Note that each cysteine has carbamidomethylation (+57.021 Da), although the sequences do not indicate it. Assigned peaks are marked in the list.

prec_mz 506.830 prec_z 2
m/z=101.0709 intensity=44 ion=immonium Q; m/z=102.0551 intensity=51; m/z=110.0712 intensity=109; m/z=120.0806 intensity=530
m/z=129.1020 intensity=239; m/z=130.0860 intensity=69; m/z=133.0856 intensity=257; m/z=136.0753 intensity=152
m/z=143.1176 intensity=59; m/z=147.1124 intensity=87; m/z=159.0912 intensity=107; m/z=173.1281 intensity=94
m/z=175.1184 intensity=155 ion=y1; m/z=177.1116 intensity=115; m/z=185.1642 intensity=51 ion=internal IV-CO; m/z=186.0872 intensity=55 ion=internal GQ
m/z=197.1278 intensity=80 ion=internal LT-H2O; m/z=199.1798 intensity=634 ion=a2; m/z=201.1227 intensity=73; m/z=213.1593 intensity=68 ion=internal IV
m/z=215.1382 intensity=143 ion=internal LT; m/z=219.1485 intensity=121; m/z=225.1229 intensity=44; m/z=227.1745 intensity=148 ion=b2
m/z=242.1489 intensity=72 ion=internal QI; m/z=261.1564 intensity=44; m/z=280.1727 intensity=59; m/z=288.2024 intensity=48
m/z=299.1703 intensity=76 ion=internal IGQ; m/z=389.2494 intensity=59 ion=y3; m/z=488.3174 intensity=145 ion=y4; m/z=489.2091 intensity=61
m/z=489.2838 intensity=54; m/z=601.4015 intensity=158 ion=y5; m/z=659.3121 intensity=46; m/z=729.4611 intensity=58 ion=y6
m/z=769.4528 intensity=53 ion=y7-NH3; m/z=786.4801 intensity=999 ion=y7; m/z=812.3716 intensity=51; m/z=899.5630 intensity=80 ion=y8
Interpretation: LIGQIVLTR - 0.99
Mods: none
Theoretical neutral mass: 1011.6441 Da
Share of listed intensity explained: 55%
Bonds covered: 7 of 8
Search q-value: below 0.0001
Neutral mass: 1011.645 Da

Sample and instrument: The material is from Actinia fragacea. The sample: material: nematocysts; extract: SDT buffer protein extract, trypsin digest. Proteins were subjected to digestion with trypsin. Acquired on Q Exactive HF.